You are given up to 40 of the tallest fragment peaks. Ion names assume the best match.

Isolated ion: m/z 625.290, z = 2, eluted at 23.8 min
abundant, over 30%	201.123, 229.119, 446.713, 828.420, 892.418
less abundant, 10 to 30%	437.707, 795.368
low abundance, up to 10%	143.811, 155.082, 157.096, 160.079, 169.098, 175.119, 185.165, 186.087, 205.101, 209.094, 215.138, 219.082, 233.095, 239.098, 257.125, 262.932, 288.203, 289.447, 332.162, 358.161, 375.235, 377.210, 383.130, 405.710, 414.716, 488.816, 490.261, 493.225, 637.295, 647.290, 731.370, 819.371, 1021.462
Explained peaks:
m/z 175.119: y1 +R
m/z 288.203: y2 +L
m/z 375.235: y3 +S
m/z 490.261: y4 +D
m/z 637.295: y5 +M[+15.9949]
m/z 795.368: y7 +GT
m/z 892.418: y8 +P
m/z 446.713: y8^2
m/z 1021.462: y9 +E
m/z 229.119: b2 +DL
m/z 358.161: b3 +E
m/z 731.370: y7-CH4SO
m/z 828.420: y8-CH4SO
m/z 414.716: y8-CH4SO^2
m/z 437.707: y8-H2O^2
m/z 201.123: a2
m/z 155.082: internal PG
Match: DLEPGTM[+15.9949]DSLR (50%); or DLEPGTM[+15.9949]DSIR (50%)
The sequence fits with Ile and with Leu.
Precursor neutral mass: 1248.565 Da

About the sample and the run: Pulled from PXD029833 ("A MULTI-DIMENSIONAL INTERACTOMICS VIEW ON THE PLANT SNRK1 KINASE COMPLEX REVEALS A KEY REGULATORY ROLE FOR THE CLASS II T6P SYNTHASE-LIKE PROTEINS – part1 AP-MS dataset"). The sample is from Arabidopsis thaliana. Enzyme used for proteolysis: trypsin.